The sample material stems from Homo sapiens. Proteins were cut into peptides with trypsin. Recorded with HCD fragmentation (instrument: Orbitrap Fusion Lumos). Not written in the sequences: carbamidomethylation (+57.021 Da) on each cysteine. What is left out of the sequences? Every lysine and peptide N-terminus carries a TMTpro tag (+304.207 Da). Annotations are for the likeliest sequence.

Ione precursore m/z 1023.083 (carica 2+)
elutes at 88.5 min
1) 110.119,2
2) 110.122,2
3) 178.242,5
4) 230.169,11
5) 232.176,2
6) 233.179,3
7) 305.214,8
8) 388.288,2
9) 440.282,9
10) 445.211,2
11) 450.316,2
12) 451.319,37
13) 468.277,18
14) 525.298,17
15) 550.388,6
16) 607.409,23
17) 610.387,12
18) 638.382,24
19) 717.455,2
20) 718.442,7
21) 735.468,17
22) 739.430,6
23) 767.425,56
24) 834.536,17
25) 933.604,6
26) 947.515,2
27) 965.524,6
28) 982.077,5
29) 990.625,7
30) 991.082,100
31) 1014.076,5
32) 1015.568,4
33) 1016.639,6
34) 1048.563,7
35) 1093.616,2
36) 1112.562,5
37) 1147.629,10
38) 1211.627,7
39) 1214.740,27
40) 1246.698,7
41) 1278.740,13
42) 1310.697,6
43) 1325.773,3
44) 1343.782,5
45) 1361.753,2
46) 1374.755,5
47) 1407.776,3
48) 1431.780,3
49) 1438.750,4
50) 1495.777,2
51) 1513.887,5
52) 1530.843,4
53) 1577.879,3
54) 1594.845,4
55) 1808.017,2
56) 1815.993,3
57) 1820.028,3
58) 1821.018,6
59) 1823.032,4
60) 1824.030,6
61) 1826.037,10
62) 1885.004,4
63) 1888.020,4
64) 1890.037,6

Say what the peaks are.
991.082: precursor-CH4SO^2, 767.425: b4, 451.319: y1, 1214.740: y9-CH4SO, 638.382: b3, 607.409: y3, 468.277: b1, 834.536: y5, 735.468: y4, 525.298: b2, 1278.740: y9, 610.387: a3, 1147.629: b8-CH4SO, 440.282: a1, 305.214: intact tag, 1048.563: b7-CH4SO, 718.442: y4-NH3, 1246.698: b9-CH4SO, 1211.627: b8, 739.430: a4, 1016.639: y7-CH4SO, 1310.697: b9, 933.604: y6, 550.388: y2, 965.524: b6, 1513.887: y12-CH4SO, 1343.782: y10-CH4SO, 1014.076: precursor-H2O^2, 1112.562: b7, 1374.755: b10-CH4SO, 1438.750: b10, 1530.843: b12-CH4SO, 1594.845: b12, 1407.776: y10, 1431.780: b11-CH4SO, 1577.879: y12, 445.211: internal PTM[Oxidation]V, 1495.777: b11, 947.515: b6-H2O, 717.455: y4-H2O

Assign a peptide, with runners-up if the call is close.
YGIEPTM[Oxidation]VVQGVK (99%)